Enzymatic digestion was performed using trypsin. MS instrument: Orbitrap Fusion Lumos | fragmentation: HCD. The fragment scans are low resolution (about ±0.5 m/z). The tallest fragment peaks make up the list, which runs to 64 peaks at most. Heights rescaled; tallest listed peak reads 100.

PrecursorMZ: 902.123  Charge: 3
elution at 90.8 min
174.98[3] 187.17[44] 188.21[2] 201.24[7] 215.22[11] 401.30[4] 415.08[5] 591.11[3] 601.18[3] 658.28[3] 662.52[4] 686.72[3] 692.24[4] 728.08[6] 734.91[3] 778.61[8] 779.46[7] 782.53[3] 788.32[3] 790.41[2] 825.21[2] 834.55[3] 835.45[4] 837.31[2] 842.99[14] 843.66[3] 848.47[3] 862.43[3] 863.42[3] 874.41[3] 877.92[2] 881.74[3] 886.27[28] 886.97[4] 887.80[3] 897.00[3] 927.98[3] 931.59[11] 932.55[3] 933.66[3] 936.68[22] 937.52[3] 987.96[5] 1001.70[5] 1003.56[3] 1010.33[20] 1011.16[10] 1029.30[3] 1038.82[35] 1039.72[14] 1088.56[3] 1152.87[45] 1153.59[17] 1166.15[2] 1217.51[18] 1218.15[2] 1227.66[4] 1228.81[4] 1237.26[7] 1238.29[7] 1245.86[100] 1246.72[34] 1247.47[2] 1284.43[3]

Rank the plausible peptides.
TLGEC(nem)GFTSQTARPQAPATVGLAFR - 0.99

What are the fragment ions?
174.98 = y1, 187.17 = a2, 215.22 = b2, 401.30 = b4, 662.52 = y6, 728.08 = y14^2, 778.61 = y15^2, 834.55 = y8, 886.27 = y17^2, 931.59 = y9, 932.55 = y9+i, 936.68 = y18^2, 1010.33 = y19^2, 1038.82 = y20^2, 1152.87 = y21^2, 1217.51 = y22^2, 1227.66 = y12, 1228.81 = y12+i, 1245.86 = y23^2

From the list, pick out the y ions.
y1, y6, y8, y9, y12, y14, y15, y17, y18, y19, y20, y21, y22 and y23.

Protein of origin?
Elongin-B (ELOB, Q15370, Homo sapiens), residues 56 to 80 (not unique: other genes encoding it, 1).